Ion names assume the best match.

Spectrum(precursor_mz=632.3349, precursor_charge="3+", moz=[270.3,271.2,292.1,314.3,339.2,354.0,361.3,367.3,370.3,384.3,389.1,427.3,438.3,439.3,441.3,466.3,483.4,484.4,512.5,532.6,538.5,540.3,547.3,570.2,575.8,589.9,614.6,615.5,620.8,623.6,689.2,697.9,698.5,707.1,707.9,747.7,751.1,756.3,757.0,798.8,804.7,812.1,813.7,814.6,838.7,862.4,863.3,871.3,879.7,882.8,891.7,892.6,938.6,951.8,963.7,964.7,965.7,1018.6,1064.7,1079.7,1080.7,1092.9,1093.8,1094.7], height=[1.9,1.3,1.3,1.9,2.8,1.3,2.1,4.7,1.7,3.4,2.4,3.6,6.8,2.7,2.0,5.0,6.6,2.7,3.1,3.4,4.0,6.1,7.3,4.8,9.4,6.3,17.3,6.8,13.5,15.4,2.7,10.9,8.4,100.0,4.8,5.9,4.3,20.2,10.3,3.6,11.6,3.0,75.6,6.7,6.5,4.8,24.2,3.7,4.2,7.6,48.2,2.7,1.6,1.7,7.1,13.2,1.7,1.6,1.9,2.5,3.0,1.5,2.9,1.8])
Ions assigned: 538.5 [y4]; 1079.7 [y9]; 540.3 [y9++]; 589.9 [y10++ +V]; 707.1 [y12++ +FS]; 756.3 [y13++ +V]; 813.7 [y14++ +N]; 863.3 [y15++ +V]; 575.8 [y15+++]; 891.7 [y16++ +G]; 384.3 [b4]; 483.4 [b5 +V]; 697.9 [y12-H2O++]; 804.7 [y14-H2O++]; 484.4 [b5 isotope]
Candidate: LGVNVFSVSTDTHFVHK(+8) (prob. 0.99)
Molecular formula: C80[13C]6H131N21[15N]2O25
Precursor error: +0.0 ppm
Share of listed intensity explained: 59%
Observed mass: 1893.983 Da
Stretches of unproven order: F6-S7, S9-H13, F14-K17

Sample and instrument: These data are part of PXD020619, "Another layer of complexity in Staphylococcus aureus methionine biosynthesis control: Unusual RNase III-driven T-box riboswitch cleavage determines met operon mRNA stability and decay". The sample derives from Staphylococcus aureus subsp. aureus str. Newman. Experimental condition: strain: Newman; material: cells; medium: chemically defined medium without methionine; treatment: methionine addition after methionine deprivation; dose: 10 mM methionine. Proteolysis was carried out with trypsin. Fragment m/z values are accurate only to about 0.5.